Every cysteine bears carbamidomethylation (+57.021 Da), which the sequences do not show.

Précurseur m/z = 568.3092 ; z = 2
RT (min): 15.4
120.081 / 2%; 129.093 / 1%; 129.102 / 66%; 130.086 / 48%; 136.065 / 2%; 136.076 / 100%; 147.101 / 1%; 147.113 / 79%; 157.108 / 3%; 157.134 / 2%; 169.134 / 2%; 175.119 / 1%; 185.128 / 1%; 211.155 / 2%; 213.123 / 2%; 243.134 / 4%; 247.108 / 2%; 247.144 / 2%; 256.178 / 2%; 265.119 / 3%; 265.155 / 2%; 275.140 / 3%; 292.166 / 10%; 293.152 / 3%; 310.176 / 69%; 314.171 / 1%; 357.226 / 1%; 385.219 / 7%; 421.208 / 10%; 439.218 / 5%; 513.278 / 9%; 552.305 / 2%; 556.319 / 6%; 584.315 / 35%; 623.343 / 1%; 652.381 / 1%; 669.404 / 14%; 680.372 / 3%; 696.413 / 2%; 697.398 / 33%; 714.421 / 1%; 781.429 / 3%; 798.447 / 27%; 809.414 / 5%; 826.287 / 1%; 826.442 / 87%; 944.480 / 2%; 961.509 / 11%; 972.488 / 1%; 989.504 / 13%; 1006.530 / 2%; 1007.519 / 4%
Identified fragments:
m/z 129.102: y1-H2O
m/z 130.086: y1-NH3
m/z 136.076: immonium Y
m/z 147.113: y1
m/z 157.134: AL-CO internal
m/z 185.128: AL internal
m/z 243.134: LE internal
m/z 256.178: b2
m/z 292.166: y2-H2O
m/z 293.152: y2-NH3
m/z 310.176: y2
m/z 314.171: ALE internal
m/z 357.226: a3
m/z 385.219: b3
m/z 421.208: y3-H2O
m/z 439.218: y3
m/z 513.278: b4
m/z 552.305: y4
m/z 556.319: a5
m/z 584.315: b5
m/z 623.343: y5
m/z 669.404: a6
m/z 680.372: b6-NH3
m/z 697.398: b6
m/z 798.447: a7
m/z 809.414: b7-NH3
m/z 826.442: b7
m/z 961.509: a8
m/z 989.504: b8
Proposed peptides: {"RVEQALEYK": 0.99}
PTMs: none
Theoretical neutral mass: 1134.6033 Da
Share of listed intensity explained: 94%

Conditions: The proteins were cleaved with trypsin. MS2 spectra: HCD, acquired on Q Exactive HF.